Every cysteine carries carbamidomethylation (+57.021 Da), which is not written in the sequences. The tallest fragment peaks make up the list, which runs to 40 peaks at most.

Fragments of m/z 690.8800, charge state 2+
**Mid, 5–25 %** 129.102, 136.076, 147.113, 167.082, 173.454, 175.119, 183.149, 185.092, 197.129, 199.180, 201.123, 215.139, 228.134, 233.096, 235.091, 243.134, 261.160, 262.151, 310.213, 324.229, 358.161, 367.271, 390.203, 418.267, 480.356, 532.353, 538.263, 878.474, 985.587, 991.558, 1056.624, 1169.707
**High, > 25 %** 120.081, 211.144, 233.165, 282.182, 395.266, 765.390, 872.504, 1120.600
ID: FIELINIFESR
Estimated confidence: 0.99
Formula: C65H101N15O18; Calculated mass: 1379.7449 Da; Error: +0.4 ppm; Bond coverage: 7 of 10; Protein match: Ribosomal RNA small subunit methyltransferase A (ksgA, D5RFY6); Measured neutral mass: 1379.745 Da
Peak labels: a2 = 233.165, F immonium = 120.081, y9 = 1120.600, y6 = 765.390, b2 = 261.160, b3 = 390.203, y7 = 878.474, y8 = 991.558, y2 = 262.151, y1 = 175.119, y4 = 538.263

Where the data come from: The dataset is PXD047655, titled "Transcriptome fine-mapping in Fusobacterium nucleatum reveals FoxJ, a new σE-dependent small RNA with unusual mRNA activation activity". The sample originates from Fusobacterium nucleatum subsp. nucleatum ATCC 23726. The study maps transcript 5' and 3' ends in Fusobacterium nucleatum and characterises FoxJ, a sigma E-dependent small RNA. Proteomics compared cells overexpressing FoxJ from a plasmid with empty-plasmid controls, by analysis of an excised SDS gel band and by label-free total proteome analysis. Sample conditions: strain: ATCC 23726; material: cells; genome: NZ_CP028109.1. Digestion was done with trypsin. Fragmentation by HCD; spectra measured on Orbitrap Fusion.